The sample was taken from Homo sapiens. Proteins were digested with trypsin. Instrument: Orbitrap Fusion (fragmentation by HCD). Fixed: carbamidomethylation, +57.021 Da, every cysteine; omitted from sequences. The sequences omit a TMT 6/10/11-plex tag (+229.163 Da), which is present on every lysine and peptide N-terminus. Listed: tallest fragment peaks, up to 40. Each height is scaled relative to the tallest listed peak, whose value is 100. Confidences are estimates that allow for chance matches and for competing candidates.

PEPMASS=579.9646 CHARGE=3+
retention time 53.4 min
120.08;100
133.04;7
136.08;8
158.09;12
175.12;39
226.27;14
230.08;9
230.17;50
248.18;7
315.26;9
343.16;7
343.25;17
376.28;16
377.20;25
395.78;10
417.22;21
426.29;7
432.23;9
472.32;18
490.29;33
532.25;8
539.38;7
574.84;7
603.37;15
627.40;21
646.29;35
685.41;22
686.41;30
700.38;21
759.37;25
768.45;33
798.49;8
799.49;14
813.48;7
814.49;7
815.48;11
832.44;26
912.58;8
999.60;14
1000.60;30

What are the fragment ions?
175.12: y1+ +R; 417.22: y3+ +QN; 532.25: y4+ +D; 646.29: y5+ +N; 759.37: y6+ +L; 377.20: b1+ +M[Oxidation]; 490.29: b2+ +L; 603.37: b3+ +L; 832.44: b5+ +ND; 158.09: y1-NH3+; 426.29: b2-CH4SO+; 539.38: b3-CH4SO+; 700.38: b4-NH3+; 768.45: b5-CH4SO+; 230.08: internal ND; 343.16: internal LND; 120.08: immonium F; 230.17: cleaved tag

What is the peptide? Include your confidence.
M[Oxidation]LLNDFLNDQNR (very strong)

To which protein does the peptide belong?
Hydroxymethylglutaryl-CoA synthase, cytoplasmic (HMGCS1, Q01581), residues 278 to 289.

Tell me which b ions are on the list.
b1, b2, b3 and b5.

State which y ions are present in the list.
y1, y3, y4, y5 and y6.